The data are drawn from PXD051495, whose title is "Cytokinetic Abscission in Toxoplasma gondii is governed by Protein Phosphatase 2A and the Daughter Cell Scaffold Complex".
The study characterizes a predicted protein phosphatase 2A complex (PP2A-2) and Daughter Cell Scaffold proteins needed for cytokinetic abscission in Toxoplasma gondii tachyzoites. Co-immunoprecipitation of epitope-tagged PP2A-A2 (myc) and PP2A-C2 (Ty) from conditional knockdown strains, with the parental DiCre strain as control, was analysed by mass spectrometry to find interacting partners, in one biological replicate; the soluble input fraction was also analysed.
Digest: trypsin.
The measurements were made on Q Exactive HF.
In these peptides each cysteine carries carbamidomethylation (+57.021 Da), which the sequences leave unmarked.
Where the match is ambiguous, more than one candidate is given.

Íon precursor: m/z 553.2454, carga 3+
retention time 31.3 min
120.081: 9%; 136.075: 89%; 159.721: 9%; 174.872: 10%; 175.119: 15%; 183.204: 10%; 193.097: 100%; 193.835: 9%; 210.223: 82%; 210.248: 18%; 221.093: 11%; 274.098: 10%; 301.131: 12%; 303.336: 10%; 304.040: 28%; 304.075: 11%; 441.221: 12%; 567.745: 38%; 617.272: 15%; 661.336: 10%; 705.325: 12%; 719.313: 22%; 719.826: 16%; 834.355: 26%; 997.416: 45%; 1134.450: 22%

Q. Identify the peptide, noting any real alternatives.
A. GYGFVHYENEESAR, probability 99%

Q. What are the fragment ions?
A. 175.119 = y1, 705.325 = y6, 834.355 = y7, 997.416 = y8, 567.745 = y9^2+, 617.272 = y10^2+, 719.313 = y12^2+, 221.093 = b2, 193.097 = a2, 301.131 = int. HY, 441.221 = int. GFVH, 120.081 = immonium F, 136.075 = immonium Y

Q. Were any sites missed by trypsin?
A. Zero missed sites.

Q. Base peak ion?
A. You are looking at a2 at m/z 193.097, which corresponds to the first 2 residues (GY), charge 1+, minus CO.